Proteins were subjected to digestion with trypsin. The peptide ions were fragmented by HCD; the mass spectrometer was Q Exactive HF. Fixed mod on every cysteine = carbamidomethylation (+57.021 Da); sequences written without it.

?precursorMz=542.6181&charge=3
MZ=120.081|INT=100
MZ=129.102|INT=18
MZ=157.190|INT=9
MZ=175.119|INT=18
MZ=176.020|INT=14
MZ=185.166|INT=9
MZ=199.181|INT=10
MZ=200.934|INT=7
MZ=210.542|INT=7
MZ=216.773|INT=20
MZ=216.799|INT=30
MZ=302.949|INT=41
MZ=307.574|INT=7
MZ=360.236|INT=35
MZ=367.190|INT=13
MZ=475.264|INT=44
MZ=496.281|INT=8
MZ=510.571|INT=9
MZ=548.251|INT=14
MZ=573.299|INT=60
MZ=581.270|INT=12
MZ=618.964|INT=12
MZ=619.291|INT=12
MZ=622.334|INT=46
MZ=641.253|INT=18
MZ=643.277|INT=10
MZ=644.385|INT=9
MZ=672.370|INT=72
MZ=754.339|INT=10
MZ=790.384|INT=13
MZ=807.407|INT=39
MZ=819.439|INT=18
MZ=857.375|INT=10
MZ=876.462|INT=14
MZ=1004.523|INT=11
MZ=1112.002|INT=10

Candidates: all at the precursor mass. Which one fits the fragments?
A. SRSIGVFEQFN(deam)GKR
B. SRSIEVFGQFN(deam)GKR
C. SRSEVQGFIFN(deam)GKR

B, sequence SRSIEVFGQFN(deam)GKR. Matched b and y ions by option: 6 for A, 10 for B and 5 for C.

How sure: 98%
Peak labels: 120.081 -> imm(F), 175.119 -> y1, 360.236 -> y3, 367.190 -> y6-NH3^2+, 475.264 -> y4, 573.299 -> b5, 622.334 -> y5, 672.370 -> b6, 790.384 -> y7-NH3, 807.407 -> y7, 819.439 -> b7, 876.462 -> b8, 1004.523 -> b9